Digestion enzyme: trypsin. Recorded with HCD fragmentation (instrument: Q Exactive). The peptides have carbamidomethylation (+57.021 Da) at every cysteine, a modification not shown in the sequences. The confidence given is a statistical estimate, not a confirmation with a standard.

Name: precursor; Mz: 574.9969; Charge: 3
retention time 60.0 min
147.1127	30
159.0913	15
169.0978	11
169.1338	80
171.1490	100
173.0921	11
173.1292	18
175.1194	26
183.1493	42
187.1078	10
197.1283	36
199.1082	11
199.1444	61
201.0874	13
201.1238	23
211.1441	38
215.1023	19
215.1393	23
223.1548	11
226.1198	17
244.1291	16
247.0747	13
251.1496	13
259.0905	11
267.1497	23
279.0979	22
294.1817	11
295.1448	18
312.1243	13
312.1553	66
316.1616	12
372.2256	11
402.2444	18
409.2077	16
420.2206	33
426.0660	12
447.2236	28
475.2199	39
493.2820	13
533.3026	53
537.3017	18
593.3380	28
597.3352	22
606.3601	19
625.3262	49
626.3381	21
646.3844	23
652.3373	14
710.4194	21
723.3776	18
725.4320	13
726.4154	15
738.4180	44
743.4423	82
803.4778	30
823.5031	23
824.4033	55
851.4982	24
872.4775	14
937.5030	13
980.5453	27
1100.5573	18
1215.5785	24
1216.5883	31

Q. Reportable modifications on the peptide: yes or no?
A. No.

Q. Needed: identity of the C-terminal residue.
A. R (arginine).

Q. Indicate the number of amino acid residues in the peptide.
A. Number of residues: 15.

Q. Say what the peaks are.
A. y1 = 175.1194, y3-NH3 = 316.1616, y7++ = 372.2256, y4 = 420.2206, y9++ = 493.2820, y5 = 533.3026, y14+++ = 537.3017, a5 = 597.3352, b5 = 625.3262, y6 = 646.3844, a6 = 710.4194, y7-H2O = 725.4320, y7-NH3 = 726.4154, b6 = 738.4180, y7 = 743.4423, a7 = 823.5031, b7 = 851.4982, y8 = 872.4775, b8 = 980.5453

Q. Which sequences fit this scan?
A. LREPELLEPLLSSAR (prob. 99%)